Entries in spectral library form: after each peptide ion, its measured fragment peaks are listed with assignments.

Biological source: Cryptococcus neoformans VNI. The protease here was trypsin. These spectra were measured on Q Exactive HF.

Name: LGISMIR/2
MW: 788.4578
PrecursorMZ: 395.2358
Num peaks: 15
69.070 1
86.097 100 imm. L/I
143.118 5 a2
171.113 10 b2
175.119 3 y1
201.123 1 internal-IS
271.176 1 y2-17
284.196 1 b3
288.202 2 y2
310.183 1 y5^2+
419.243 5 y3
506.275 30 y4
508.274 1
619.358 10 y5
676.380 23 y6
Est. probability: 99%

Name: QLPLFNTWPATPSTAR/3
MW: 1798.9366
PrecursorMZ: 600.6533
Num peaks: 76
51.982 2
69.098 2
69.101 2
70.066 31 imm. P
70.313 2
72.081 18
74.061 6 imm. T
83.218 2
84.045 3 imm. Q-17
86.097 50 imm. L/I
87.056 2 imm. N
87.112 2
87.789 2
88.526 2
92.849 2
95.661 2
110.071 3
115.386 2
120.081 7 imm. F
129.102 4
130.065 5
132.081 3
136.076 5
141.102 5 internal-PA-28
143.118 2
147.113 5
159.092 100 imm. W
169.097 10 internal-PA
171.113 3
175.119 6 y1
180.102 3
183.149 4 internal-LP-28
185.165 5
187.086 7
197.129 8
198.087 2
199.180 5
201.123 4
211.144 5 internal-LP
213.160 3
214.155 18 a2
224.139 2 b2-18
225.123 3 b2-17
227.175 2
229.118 2
242.150 12 b2
243.086 2
244.092 2
245.127 3
251.215 2
260.139 2 internal-TW-28
266.148 3 y5^2+
270.144 8 internal-PAT
288.133 5 internal-TW
304.060 5
307.666 2 y6-18^2+
324.229 2 internal-LPL
330.606 2
391.710 3 y8-18^2+
400.716 9 y8^2+
472.255 5 internal-PLFN
531.243 3
531.288 19 y5
541.186 2
555.294 4
573.301 5 internal-PLFNT
632.337 7 y6
703.369 5 y7
713.330 5
713.392 3 b6
734.388 2
796.430 4 b7-18
797.415 2 b7-17
800.424 27 y8
814.446 6 b7
1788.597 2
Est. probability: 99%